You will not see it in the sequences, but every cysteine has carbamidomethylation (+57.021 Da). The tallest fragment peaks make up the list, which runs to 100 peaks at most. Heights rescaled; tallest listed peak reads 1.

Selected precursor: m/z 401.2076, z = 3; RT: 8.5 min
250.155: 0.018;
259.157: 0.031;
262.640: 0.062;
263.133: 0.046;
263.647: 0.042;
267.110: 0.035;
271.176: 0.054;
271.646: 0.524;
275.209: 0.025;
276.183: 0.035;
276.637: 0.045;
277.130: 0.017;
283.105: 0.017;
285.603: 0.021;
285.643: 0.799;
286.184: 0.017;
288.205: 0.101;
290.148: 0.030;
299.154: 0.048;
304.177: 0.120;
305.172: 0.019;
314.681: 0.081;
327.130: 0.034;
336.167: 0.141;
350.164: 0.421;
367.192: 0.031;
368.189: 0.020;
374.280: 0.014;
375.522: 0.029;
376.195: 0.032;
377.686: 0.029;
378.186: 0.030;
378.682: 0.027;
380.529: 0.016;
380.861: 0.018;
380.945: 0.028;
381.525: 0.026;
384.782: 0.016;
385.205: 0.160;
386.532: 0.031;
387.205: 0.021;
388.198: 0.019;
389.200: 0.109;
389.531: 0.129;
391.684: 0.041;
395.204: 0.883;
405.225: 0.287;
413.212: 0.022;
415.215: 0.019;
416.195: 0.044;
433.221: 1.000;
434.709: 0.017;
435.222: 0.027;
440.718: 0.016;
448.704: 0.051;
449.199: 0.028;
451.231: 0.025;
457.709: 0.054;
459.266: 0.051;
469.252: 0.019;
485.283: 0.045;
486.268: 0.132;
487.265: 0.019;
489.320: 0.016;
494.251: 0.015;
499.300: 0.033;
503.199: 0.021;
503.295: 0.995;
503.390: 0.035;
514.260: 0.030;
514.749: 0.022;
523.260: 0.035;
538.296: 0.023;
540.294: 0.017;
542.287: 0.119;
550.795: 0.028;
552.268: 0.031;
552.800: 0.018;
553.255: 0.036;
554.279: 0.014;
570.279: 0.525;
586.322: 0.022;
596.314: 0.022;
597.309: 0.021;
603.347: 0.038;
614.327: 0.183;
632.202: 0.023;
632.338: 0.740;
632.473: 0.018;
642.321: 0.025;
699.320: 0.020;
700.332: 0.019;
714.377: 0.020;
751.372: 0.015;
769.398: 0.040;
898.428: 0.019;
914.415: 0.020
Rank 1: RFEHETNLR
Chance of being right: 99%
Formula: C51H80N18O16
Intensity explained: 75%
Cleavages seen: 7 of 8
Source protein: DUF58 domain-containing protein (MXAN_6611, Q1CXZ4)
Location: 71-79
Species: Myxococcus xanthus
Neutral mass: 1200.601 Da
Order not fixed by the main ion series: T6-N7
Peak annotations:
| m/z | ion |
|---|---|
| 288.21 | y2 +LR |
| 503.30 | y4 +TN |
| 632.34 | y5 +E |
| 769.40 | y6 +H |
| 385.21 | y6++ |
| 898.43 | y7 +E |
| 523.26 | y8++ +F |
| 304.18 | b2 +RF |
| 433.22 | b3 +E |
| 570.28 | b4 +H |
| 285.64 | b4++ |
| 699.32 | b5 +E |
| 350.16 | b5++ |
| 914.42 | b7 +TN |
| 457.71 | b7++ |
| 514.26 | b8++ +L |
| 271.18 | y2-NH3 |
| 485.28 | y4-H2O |
| 486.27 | y4-NH3 |
| 614.33 | y5-H2O |
| 376.20 | y6-H2O++ |
| 440.72 | y7-H2O++ |
| 514.75 | y8-NH3++ |
| 415.22 | b3-H2O |
| 416.20 | b3-NH3 |
| 552.27 | b4-H2O |
| 553.26 | b4-NH3 |
| 276.64 | b4-H2O++ |
| 277.13 | b4-NH3++ |
| 391.68 | b6-H2O++ |
| 448.70 | b7-H2O++ |
| 449.20 | b7-NH3++ |
| 276.18 | a2 |
| 405.23 | a3 |
| 542.29 | a4 |
| 395.20 | parent-H2O+++ |
| 267.11 | int(EH) |

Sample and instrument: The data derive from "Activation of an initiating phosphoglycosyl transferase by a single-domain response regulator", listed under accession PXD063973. Sample: Myxococcus xanthus DK 1622. Recorded for this sample: strain: DK1622 background; material: cells. Proteolytic enzyme: trypsin. Fragment spectra were generated by HCD and measured on Orbitrap Exploris 480.